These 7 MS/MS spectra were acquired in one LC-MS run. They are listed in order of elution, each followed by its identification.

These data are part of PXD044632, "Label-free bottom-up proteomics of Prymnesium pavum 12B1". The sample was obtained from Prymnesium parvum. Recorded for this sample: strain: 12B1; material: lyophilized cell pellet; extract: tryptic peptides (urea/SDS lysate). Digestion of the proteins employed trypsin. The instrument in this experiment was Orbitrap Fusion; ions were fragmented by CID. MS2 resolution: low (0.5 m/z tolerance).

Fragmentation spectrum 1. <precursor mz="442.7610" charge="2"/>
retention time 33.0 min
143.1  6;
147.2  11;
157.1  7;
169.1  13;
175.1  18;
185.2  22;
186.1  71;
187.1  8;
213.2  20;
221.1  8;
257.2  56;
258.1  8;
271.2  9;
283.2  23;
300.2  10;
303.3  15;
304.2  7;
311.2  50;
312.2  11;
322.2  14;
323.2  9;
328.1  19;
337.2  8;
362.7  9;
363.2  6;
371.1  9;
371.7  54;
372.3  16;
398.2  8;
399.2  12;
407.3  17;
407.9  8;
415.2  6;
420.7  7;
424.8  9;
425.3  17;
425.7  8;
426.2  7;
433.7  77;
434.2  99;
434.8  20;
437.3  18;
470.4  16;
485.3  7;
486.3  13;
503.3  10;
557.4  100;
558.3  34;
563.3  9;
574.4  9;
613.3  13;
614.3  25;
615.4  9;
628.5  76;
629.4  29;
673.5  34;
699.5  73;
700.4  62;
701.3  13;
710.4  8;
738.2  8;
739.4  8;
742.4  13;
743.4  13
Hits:
1) ANAASPLIK [very high, 99%]
Peaks accounted for: 147.2 [y1+], 169.1 [b2-NH3+], 186.1 [b2+], 257.2 [b3+], 311.2 [b4-NH3+], 328.1 [b4+], 398.2 [b5-NH3+], 407.3 [y8++], 415.2 [b5+], 433.7 [parent-H2O++], 470.4 [y4+], 557.4 [y5+], 558.3 [y5+ isotope], 628.5 [y6+], 629.4 [y6+ isotope], 699.5 [y7+], 710.4 [a8+]

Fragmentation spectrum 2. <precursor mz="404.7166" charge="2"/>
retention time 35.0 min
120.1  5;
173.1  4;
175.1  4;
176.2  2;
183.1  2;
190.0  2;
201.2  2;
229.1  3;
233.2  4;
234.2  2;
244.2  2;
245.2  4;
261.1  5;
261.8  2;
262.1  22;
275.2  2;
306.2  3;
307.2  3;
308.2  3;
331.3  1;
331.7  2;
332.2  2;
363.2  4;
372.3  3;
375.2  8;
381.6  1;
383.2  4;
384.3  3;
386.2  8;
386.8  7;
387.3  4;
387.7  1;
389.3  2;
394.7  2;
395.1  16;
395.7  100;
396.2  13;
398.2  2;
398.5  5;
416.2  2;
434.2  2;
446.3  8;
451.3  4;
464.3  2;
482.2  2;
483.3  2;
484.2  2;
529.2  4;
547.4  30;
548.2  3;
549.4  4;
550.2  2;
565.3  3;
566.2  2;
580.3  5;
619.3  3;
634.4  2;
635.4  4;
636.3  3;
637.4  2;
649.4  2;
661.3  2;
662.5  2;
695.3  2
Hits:
1) FNTALSR [very high, 99%]
Peaks accounted for: 175.1 [y1+], 262.1 [y2+ or b2+], 363.2 [b3+], 375.2 [y3+], 395.7 [parent-H2O++], 416.2 [b4-H2O+], 434.2 [b4+], 446.3 [y4+], 547.4 [y5+], 548.2 [y5+ isotope], 634.4 [b6+]

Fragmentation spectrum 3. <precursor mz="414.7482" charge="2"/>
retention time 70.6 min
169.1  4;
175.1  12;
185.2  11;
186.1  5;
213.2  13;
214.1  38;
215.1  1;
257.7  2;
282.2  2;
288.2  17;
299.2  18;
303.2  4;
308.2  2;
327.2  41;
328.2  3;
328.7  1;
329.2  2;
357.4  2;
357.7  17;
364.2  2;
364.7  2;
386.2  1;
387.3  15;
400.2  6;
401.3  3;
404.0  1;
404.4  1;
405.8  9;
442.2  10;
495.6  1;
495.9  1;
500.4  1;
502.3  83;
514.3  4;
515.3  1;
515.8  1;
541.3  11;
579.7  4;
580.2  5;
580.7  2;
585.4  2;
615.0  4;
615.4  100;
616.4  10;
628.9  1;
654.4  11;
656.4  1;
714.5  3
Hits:
1) GGVLDVIR [very high, 99%]
Peaks accounted for: 175.1 [y1+], 214.1 [b3+], 288.2 [y2+], 299.2 [a4+ or y5-H2O++], 308.2 [y5++], 327.2 [b4+], 357.7 [y6++], 387.3 [y3+], 405.8 [parent-H2O++], 442.2 [b5+], 502.3 [y4+], 541.3 [b6+], 615.4 [y5+], 616.4 [y5+ isotope], 654.4 [b7+], 714.5 [y6+]

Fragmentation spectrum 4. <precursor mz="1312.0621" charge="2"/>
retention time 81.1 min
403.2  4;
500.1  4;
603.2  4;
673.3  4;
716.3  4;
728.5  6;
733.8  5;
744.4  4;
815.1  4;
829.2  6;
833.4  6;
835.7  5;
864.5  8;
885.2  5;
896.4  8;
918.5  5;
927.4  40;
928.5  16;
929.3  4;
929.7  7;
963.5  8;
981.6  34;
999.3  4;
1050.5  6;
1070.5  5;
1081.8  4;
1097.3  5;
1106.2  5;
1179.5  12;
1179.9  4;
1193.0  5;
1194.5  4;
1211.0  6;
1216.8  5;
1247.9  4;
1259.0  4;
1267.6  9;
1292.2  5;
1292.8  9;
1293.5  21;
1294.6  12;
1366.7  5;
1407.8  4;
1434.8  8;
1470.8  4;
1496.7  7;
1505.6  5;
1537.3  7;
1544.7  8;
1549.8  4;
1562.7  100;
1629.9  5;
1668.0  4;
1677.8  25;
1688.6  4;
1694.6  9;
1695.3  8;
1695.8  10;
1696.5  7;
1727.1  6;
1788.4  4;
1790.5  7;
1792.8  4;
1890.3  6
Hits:
1) AMAEDTDVIDGPNDEGEMFERPGK [very high, 99%]
Peaks accounted for: 403.2 [b4+], 500.1 [b5-H2O+], 833.4 [b8+], 864.5 [y7+], 918.5 [a9+], 1050.5 [y9+], 1179.5 [y10+], 1267.6 [y23-H2O++], 1505.6 [y13+], 1544.7 [y14-H2O+], 1562.7 [y14+], 1677.8 [y15+]

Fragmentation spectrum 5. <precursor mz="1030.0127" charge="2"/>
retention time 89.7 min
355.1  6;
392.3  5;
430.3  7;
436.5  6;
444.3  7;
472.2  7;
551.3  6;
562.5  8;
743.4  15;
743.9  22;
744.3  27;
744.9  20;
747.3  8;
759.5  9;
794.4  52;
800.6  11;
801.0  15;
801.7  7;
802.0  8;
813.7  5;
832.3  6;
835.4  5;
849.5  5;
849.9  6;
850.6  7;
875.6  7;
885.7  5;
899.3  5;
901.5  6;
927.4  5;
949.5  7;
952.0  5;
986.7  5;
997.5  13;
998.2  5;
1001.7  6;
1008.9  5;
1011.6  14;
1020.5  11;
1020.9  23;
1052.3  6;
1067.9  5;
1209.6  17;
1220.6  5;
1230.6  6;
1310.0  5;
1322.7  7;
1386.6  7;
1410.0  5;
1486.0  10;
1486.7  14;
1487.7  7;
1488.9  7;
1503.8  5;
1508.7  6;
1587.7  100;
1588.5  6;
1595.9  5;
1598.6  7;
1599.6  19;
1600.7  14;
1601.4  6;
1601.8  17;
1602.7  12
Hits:
1) VTGTLPPALSTEELVDC[Carbamidomethyl]EK [high, 90%]
Peaks accounted for: 444.3 [a5+], 472.2 [b5+], 794.4 [y14++], 850.6 [b9+], 901.5 [y16++], 1209.6 [y10+], 1322.7 [y11+], 1508.7 [b15+], 1587.7 [y14+], 1595.9 [a16+]

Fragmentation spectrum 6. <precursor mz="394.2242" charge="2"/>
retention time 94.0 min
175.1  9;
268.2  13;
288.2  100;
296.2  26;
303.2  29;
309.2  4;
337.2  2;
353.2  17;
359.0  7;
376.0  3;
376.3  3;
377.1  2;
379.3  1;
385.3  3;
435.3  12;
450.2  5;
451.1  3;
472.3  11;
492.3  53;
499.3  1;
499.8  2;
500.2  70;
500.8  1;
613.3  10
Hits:
1) [Gln->pyro-Glu]-QAIGFLR [very high, 99%]
Peaks accounted for: 175.1 [y1+], 268.2 [a3+], 288.2 [y2+], 296.2 [b3+], 303.2 [y5++], 353.2 [b4+], 385.3 [parent-H2O++], 435.3 [y3+], 472.3 [a5+], 492.3 [y4+], 500.2 [b5+], 613.3 [b6+]

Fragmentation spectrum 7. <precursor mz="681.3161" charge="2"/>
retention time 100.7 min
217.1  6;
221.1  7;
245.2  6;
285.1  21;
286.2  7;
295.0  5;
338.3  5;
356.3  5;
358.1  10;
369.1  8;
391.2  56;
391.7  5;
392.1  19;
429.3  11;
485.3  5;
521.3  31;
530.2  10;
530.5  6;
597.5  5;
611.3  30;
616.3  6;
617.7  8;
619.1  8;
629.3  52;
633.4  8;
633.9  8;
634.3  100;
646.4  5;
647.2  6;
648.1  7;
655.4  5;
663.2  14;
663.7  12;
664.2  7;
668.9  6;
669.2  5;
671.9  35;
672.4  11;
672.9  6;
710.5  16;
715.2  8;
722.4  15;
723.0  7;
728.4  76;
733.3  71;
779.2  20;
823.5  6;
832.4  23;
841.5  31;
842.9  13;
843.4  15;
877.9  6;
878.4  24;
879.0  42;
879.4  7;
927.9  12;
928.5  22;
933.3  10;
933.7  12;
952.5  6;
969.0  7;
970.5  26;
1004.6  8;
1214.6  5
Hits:
1) DELATVVLEDEE [very high, 99%]
Peaks accounted for: 217.1 [a2+], 245.2 [b2+], 358.1 [b3+], 429.3 [b4+], 521.3 [y4+], 530.2 [b5+], 611.3 [b6-H2O+], 616.3 [y5-H2O+], 629.3 [b6+], 634.3 [y5+], 671.9 [parent-H2O++], 710.5 [b7-H2O+], 715.2 [y6-H2O+], 728.4 [b7+], 733.3 [y6+], 823.5 [b8-H2O+], 832.4 [y7+], 841.5 [b8+], 933.3 [y8+], 952.5 [b9-H2O+], 970.5 [b9+], 1004.6 [y9+], 1214.6 [b11+]